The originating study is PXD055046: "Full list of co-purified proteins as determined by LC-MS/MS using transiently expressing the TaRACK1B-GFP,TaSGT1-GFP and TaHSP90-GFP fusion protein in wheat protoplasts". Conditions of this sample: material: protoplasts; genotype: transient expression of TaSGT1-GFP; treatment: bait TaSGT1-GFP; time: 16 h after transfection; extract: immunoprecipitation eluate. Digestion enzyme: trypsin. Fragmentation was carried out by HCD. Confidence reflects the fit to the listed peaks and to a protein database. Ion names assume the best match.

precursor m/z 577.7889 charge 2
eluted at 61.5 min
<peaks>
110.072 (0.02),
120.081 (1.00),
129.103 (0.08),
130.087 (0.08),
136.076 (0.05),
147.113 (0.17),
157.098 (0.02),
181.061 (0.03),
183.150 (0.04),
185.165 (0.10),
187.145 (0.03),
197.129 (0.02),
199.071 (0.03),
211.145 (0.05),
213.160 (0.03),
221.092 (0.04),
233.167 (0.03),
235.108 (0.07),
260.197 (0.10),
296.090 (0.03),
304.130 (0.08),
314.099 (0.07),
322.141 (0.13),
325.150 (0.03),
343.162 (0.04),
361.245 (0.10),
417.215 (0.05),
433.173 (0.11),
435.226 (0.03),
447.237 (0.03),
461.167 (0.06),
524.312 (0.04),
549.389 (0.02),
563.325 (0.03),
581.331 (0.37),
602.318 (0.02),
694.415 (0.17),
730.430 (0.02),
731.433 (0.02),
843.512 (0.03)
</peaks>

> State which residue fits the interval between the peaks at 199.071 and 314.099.
Gap of 115.028 observed, consistent with residue mass 115.027 for aspartate (D).

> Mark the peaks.
imm F at 120.08; y5 at 581.33; y6 at 694.42; y1 at 147.11; int. GYT at 322.14; a4 at 433.17; y3 at 361.25; y2 at 260.20; y1-H2O at 129.10; y1-NH3 at 130.09; int. GYT-H2O at 304.13; b3 at 314.10; b4 at 461.17; imm Y at 136.08; y4 at 524.31; int. GY at 221.09; y5-H2O at 563.33; b2-H2O at 181.06; b3-H2O at 296.09; b2 at 199.07; int. LGYT at 435.23

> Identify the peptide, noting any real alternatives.
(pyro)-QSDFLGYTLK, 99%